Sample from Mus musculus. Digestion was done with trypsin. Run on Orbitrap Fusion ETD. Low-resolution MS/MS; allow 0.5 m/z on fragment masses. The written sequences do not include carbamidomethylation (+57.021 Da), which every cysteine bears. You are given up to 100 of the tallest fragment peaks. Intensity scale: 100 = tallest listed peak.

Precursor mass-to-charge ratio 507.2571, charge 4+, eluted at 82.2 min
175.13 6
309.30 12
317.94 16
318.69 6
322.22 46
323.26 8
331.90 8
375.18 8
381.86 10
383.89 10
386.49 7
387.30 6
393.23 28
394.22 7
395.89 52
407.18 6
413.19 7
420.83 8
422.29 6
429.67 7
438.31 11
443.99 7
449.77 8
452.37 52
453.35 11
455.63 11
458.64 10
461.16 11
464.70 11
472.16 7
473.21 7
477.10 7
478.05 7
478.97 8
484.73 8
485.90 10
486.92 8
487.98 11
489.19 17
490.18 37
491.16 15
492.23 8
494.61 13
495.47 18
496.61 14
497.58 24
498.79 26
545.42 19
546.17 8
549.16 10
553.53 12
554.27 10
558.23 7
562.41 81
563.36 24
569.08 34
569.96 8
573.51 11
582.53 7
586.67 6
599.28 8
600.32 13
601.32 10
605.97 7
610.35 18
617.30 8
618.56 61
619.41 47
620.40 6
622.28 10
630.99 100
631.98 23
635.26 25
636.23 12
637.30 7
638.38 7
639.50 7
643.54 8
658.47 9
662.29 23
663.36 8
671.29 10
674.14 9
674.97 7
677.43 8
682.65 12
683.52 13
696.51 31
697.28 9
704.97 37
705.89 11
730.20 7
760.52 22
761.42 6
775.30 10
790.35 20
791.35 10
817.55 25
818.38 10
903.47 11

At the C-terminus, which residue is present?
Arginine, symbol R.

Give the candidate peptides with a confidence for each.
IKADYAQLLEDMQNAFR (high)

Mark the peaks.
y1 at 175.13; y2 at 322.22; y3-H2O at 375.18; y3 at 393.23; y3 M+1 at 394.22; b7^2 at 395.89; b8^2 at 452.37; y4-H2O at 489.19; y4-NH3 at 490.18; y4-NH3 M+1 at 491.16; y9^2 at 562.41; b10^2 at 573.51; y5-H2O at 617.30; y10^2 at 618.56; b11^2 at 630.99; y5 at 635.26; y5 M+1 at 636.23; b6 at 662.29; b6 M+1 at 663.36; b12^2 at 696.51; b13^2 at 760.52; b7 at 790.35; b7 M+1 at 791.35; b14^2 at 817.55; b8 at 903.47

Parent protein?
V-type proton ATPase catalytic subunit A (Atp6v1a, P50516), residues 597 to 613.

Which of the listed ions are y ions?
y1, y2, y3, y5, y9 and y10.

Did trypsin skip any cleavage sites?
Count: 1. Location: after K2.

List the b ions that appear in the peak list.
b6, b7, b8, b10, b11, b12, b13 and b14.